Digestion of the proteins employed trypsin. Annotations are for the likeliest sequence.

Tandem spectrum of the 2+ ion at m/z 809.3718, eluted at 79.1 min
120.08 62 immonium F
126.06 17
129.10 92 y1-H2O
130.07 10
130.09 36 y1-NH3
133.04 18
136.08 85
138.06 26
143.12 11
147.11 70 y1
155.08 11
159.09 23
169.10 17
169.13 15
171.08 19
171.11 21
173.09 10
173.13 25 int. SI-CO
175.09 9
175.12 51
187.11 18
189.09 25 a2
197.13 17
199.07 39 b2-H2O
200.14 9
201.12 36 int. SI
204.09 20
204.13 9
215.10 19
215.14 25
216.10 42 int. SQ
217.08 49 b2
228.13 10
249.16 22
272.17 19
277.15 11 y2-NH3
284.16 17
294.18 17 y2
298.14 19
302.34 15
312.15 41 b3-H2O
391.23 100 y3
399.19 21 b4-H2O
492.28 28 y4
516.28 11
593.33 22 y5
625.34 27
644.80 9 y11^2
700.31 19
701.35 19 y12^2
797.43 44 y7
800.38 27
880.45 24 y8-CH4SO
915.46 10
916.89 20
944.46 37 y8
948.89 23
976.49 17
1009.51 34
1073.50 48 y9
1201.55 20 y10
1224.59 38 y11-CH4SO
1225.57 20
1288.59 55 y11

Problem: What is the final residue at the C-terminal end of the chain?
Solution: Lysine, K.

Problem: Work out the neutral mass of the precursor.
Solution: It is 1616.729 Da, since (m/z − 1.00728) × 2 gives that value.

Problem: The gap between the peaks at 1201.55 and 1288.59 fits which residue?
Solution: The gap amounts to 87.04; the matching residue is serine (S) at residue mass 87.03.

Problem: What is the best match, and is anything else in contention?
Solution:
1. ESISQEM[+15.9949]GFTTPFK | fairly high

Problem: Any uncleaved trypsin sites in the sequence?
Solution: Missed sites: 0.

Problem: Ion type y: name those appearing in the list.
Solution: y1, y2, y3, y4, y5, y7, y8, y9, y10, y11 and y12.

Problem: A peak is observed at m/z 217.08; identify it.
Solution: m/z 217.08 = b2; the first 2 residues (ES), charge 1+.